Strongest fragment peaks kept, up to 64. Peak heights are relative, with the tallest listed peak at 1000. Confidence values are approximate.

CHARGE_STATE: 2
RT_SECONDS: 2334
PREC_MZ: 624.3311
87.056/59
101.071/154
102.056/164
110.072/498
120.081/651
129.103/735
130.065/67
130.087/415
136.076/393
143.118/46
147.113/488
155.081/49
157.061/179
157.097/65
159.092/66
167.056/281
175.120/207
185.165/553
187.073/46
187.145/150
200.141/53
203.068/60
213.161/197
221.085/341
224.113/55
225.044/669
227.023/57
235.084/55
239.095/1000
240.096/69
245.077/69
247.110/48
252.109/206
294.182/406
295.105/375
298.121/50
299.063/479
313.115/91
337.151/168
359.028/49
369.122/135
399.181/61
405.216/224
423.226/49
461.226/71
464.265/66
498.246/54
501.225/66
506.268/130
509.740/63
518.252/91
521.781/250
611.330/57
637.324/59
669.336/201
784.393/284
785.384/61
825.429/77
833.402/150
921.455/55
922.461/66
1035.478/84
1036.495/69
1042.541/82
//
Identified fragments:
147.113 → y1
294.182 → y2
423.226 → y3
637.324 → y5
784.393 → y6
921.455 → y7
461.226 → y7^2+
1035.478 → y8
518.252 → y8^2+
213.161 → b2
464.265 → b4
611.330 → b5
825.429 → b7
129.103 → y1-H2O
130.087 → y1-NH3
405.216 → y3-H2O
509.740 → y8-NH3^2+
185.165 → a2
399.181 → int. NHF
498.246 → int. VNHF
87.056 → immonium N
102.056 → immonium E
110.072 → immonium H
120.081 → immonium F
Leading candidate: LVNHFVDEFK (confident)
Modified residues: none
Formula: C59H86N14O16
Share of listed intensity explained: 45%
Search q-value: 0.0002
Order not fixed by the main ion series: L1-V2, V6-D7

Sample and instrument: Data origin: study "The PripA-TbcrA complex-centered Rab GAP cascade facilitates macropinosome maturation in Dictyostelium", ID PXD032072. organism=Dictyostelium discoideum. The study identifies the PripA-TbcrA complex acting as a Rab GAP cascade during macropinosome maturation in Dictyostelium. Proteins bound to PripA-GFP were pulled down with anti-GFP beads, separated by SDS-PAGE, and each lane was cut into three slices for LC-MS/MS. The proteins were cleaved with trypsin. Fragment spectra were generated by HCD and measured on Q Exactive.